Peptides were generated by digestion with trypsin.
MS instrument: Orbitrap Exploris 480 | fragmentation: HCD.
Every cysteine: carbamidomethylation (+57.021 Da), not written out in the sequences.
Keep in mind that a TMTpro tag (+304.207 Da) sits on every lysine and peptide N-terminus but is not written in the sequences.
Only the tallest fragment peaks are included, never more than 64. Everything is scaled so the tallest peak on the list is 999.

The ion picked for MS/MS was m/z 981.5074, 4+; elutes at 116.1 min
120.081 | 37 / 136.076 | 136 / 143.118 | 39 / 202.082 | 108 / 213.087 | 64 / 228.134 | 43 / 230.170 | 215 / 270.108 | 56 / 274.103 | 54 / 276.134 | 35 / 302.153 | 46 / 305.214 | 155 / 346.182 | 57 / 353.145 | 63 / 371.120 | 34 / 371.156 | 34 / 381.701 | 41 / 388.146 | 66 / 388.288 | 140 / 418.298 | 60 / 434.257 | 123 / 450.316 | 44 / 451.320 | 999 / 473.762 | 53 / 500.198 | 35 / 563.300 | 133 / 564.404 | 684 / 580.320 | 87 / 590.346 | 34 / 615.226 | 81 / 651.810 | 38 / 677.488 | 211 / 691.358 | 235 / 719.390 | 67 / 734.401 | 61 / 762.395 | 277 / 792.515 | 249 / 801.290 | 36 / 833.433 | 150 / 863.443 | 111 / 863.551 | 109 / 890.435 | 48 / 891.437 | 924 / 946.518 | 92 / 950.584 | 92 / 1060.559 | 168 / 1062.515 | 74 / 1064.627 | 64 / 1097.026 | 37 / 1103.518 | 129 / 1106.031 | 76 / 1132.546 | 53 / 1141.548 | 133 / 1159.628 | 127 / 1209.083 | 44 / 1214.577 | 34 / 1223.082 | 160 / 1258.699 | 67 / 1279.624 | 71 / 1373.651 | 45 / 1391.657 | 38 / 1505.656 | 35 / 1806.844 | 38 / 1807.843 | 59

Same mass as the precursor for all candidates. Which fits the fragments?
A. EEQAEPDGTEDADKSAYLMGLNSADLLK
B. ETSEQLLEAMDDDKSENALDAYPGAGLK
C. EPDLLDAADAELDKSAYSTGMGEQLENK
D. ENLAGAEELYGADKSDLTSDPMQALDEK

A. Series b and y, matched ions: 20 for A, 3 for B, 2 for C and 2 for D.

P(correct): 0.99
Peak assignments:
451.320: y1
564.404: y2
677.488: y3
792.515: y4
863.551: y5
950.584: y6
1064.627: y7
434.257: b1
563.300: b2
691.358: b3
762.395: b4
891.437: b5
1103.518: b7
1505.656: b11
1062.515: b14²⁺
1106.031: b15²⁺
1141.548: b16²⁺
1223.082: b17²⁺
1279.624: b18²⁺
1373.651: b20²⁺
1097.026: b15-H2O²⁺
1132.546: b16-H2O²⁺
1214.577: b17-NH3²⁺
734.401: a4
863.443: a5
202.082: int(NS)
213.087: int(PD)
228.134: int(LN)
270.108: int(PDG)
274.103: int(DGT)
302.153: int(LMG)
371.156: int(PDGT)
388.146: int(NSAD)
500.198: int(PDGTE)
615.226: int(PDGTED)
136.076: imm Y
305.214: whole tag